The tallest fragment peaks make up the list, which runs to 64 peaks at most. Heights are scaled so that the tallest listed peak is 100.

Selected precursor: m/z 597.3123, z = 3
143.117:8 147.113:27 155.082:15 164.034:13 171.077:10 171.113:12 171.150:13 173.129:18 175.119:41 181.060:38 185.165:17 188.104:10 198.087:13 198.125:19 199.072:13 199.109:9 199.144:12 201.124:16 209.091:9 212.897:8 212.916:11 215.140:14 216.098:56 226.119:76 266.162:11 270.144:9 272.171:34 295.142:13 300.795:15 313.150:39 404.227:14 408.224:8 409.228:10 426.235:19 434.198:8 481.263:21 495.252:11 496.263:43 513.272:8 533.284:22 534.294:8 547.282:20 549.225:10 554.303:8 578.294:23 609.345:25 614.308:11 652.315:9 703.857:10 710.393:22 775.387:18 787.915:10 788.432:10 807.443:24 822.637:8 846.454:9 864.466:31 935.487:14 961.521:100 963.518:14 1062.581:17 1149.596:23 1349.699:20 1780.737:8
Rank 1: SQPQSLSTPGPTLSHPR
Posterior probability: 99%
Runners-up: none
PTMs: none
Molecular formula: C76H124N24O26
Calculated monoisotopic mass: 1788.9119 Da
Mass error: +1.8 ppm
Cleavages seen: 12 of 16
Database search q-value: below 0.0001
Protein's organism: Rattus norvegicus
Precursor neutral mass: 1788.915 Da
Fragment ions: int PG = 155.082 | int TP-CO = 171.113 | int SL-CO = 173.129 | y1 = 175.119 | a2 = 188.104 | b2-H2O = 198.087 | int QP-CO = 198.125 | b2-NH3 = 199.072 | int TP = 199.109 | int SL = 201.124 | int TL = 215.140 | b2 = 216.098 | int QP = 226.119 | y2 = 272.171 | b3-H2O = 295.142 | b3 = 313.150 | y7(2+) = 404.227 | y3 = 409.228 | int PQSL = 426.235 | y9(2+) = 481.263 | y4 = 496.263 | y5 = 609.345 | y6 = 710.393 | y15(2+) = 787.915 | y7 = 807.443 | y8-H2O = 846.454 | y8 = 864.466 | y9 = 961.521 | y11 = 1149.596

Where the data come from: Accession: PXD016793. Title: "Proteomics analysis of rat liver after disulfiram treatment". The sample originates from Rattus norvegicus. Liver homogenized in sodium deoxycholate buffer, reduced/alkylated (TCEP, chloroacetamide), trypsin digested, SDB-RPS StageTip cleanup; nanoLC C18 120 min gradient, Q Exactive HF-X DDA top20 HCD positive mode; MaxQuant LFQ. Sample conditions: strain: Sprague-Dawley; material: liver; treatment: disulfiram; dose: 100 mg/kg body weight; medium: standard diet; time: 12 weeks. Enzymatic digestion was performed using trypsin. The fragments were produced by HCD.